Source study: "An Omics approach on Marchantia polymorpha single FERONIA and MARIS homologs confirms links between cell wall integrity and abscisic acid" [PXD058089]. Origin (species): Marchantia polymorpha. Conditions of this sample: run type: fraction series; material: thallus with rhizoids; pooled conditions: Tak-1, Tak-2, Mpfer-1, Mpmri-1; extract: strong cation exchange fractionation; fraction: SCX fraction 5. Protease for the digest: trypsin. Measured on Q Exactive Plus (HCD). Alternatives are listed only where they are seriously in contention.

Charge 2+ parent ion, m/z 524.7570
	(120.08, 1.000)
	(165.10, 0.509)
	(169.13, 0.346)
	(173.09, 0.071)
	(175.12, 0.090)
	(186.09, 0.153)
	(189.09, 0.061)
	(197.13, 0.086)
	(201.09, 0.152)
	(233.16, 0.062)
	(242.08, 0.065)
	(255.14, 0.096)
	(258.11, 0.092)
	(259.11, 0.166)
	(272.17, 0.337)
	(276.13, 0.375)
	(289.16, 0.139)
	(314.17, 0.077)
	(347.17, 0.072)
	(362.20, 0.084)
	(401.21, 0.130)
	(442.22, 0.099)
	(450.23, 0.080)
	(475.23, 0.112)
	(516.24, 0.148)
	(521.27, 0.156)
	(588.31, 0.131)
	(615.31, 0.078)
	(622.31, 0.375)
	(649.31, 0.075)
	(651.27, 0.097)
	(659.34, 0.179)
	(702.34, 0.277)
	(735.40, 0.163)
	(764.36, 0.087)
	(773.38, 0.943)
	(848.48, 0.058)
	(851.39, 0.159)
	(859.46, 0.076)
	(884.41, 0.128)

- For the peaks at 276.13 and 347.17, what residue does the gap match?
  The step is 71.04; alanine (A) has residue mass 71.04 and matches it.

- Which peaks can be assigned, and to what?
  175.12 [y1 +R], 272.17 [y2 +P], 401.21 [y3 +E], 516.24 [y4 +D], 615.31 [y5 +V], 702.34 [y6 +S], 773.38 [y7 +A], 276.13 [b2 +FQ], 347.17 [b3 +A], 255.14 [y2-NH3], 884.41 [y8-NH3], 442.22 [y8-H2O^2], 259.11 [b2-NH3], 120.08 [imm. F]

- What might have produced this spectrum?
  FQASVDEPR - 99%
Probably mixed in: EALLTASSTR, 2+, precursor 524.79. Ions: 201.09 [b2], 314.17 [b3], 450.23 [y4], 521.27 [y5], 622.31 [y6], 735.40 [y7], 848.48 [y8]